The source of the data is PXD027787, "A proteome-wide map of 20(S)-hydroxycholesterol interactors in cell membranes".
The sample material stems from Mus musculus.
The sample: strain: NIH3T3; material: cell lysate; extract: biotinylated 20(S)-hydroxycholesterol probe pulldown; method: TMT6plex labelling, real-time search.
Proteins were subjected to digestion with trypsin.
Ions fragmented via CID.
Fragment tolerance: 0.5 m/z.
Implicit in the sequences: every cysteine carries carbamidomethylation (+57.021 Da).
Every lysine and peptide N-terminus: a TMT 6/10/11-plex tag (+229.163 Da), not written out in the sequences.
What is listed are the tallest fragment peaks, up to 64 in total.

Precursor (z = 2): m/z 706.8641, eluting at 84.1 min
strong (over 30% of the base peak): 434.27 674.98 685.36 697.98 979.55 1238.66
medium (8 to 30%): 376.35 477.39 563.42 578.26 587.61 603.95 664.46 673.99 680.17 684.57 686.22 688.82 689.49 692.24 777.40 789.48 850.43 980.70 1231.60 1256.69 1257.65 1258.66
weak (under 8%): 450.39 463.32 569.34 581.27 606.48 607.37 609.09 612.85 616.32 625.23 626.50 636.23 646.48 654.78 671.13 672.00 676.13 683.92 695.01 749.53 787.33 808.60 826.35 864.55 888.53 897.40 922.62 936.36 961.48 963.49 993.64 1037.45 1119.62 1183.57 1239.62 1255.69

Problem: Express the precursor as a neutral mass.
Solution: The m/z less the proton mass (1.00728), all multiplied by 2, is 1411.714 Da.

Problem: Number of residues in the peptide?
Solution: Number of residues: 11.

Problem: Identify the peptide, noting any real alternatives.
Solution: GYLTLSDSGDR
Certainty: 0.99

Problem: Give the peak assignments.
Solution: 434.27 (y4+), 636.23 (y6+), 850.43 (y8+), 963.49 (y9+), 450.39 (b2+), 563.42 (b3+), 664.46 (b4+), 777.40 (b5+), 864.55 (b6+), 979.55 (b7+), 1238.66 (b10+), 646.48 (b4-H2O+), 961.48 (b7-H2O+), 697.98 (precursor-H2O++), 980.70 (b7+ isotope), 1239.62 (b10+ isotope)